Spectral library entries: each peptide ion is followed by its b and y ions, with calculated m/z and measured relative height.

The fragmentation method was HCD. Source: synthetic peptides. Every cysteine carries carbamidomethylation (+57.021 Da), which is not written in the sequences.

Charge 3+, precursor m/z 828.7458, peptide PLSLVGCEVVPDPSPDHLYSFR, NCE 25
175.119, 9 <y1>
211.144, 16 <b2>
298.176, 13 <b3>
411.260, 14 <b4>
510.329, 22 <b5>
517.756, 18 <y8++>
561.272, 5 <y9++>
609.799, 100 <y10++>
715.839, 56 <y12++>
727.381, 5 <b7>
765.373, 16 <y13++>
814.907, 5 <y14++>
822.426, 10 <y6>
856.423, 13 <b8>
879.428, 7 <y15++>
955.492, 22 <b9>
987.954, 33 <y17++>
1034.505, 9 <y8>
1037.489, 13 <y18++>
1038.509, 9 <b19++>
1054.560, 23 <b10>
1121.537, 7 <y9>
1137.547, 11 <y20++>
1218.590, 16 <y10>
1266.640, 20 <b12>
1430.670, 20 <y12>

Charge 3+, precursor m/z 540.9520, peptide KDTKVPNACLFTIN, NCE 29
133.061, 100 <y1>
244.129, 3 <b2>
246.145, 12 <y2>
345.177, 2 <b3>
347.193, 1 <y3>
473.272, 7 <b4>
494.261, 1 <y4>
507.755, 11 <b9++>
564.298, 30 <b10++>
572.340, 21 <b5>
637.832, 20 <b11++>
669.393, 1 <b6>
688.356, 36 <b12++>
689.363, 6 <y12++>
744.898, 7 <b13++>
783.436, 1 <b7>
854.473, 3 <b8>
1014.504, 2 <b9>
1127.588, 2 <b10>
1375.704, 1 <b12>

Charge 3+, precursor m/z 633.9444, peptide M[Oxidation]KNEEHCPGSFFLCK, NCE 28
147.113, 9 <y1>
276.138, 7 <b2>
307.143, 23 <y2>
390.181, 2 <b3>
393.166, 21 <b6++>
420.228, 8 <y3>
473.181, 62 <b7++>
478.239, 34 <y8++>
519.223, 5 <b4>
521.708, 1 <b8++>
550.218, 3 <b9++>
558.254, 21 <y9++>
567.296, 7 <y4>
593.734, 4 <b10++>
626.784, 7 <y10++>
648.266, 8 <b5>
667.269, 9 <b11++>
691.305, 6 <y11++>
714.364, 7 <y5>
740.803, 12 <b12++>
755.826, 4 <y12++>
785.325, 20 <b6>
797.345, 8 <b13++>
801.396, 7 <y6>
812.848, 25 <y13++>
858.418, 13 <y7>
876.895, 5 <y14++>
945.355, 10 <b7>
955.471, 100 <y8>
1115.501, 9 <y9>

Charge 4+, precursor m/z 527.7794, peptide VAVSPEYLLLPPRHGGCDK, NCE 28
147.113, 5 <y1>
171.113, 14 <b2>
270.181, 2 <b3>
341.831, 4 <y9+++>
357.213, 4 <b4>
379.526, 2 <y10+++>
463.717, 5 <y8++>
512.243, 100 <y9++>
568.785, 34 <y10++>
583.309, 9 <b6>
584.635, 31 <y15+++>
613.645, 6 <y16+++>
616.326, 6 <b17+++>
625.327, 38 <y11++>
681.869, 14 <y12++>
746.372, 14 <b7>
763.401, 15 <y13++>
827.922, 4 <y14++>
859.456, 11 <b8>
876.448, 10 <y15++>
919.965, 5 <y16++>
926.426, 3 <y8>
972.540, 3 <b9>
1023.479, 8 <y9>

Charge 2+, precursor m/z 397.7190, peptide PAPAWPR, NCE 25
169.097, 40 <b2>
175.119, 9 <y1>
313.674, 100 <y5++>
349.193, 10 <y6++>
458.251, 15 <y3>
529.288, 12 <y4>
626.341, 91 <y5>
697.378, 16 <y6>

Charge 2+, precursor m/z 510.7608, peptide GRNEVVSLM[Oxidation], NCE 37
166.053, 100 <y1>
214.130, 3 <b2>
278.646, 1 <b5++>
279.137, 15 <y2>
328.173, 2 <b3>
366.169, 3 <y3>
371.696, 1 <b7++>
457.215, 21 <b4>
556.284, 25 <b5>
655.352, 20 <b6>
742.384, 32 <b7>
855.468, 11 <b8>

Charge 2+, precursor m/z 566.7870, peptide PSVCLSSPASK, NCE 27
147.113, 65 <y1>
185.092, 77 <b2>
234.145, 25 <y2>
284.160, 31 <b3>
402.235, 18 <y4>
444.191, 19 <b4>
474.745, 30 <y9++>
489.267, 25 <y5>
557.275, 79 <b5>
576.299, 54 <y6>
689.383, 35 <y7>
849.413, 100 <y8>
948.482, 57 <y9>
1035.514, 55 <y10>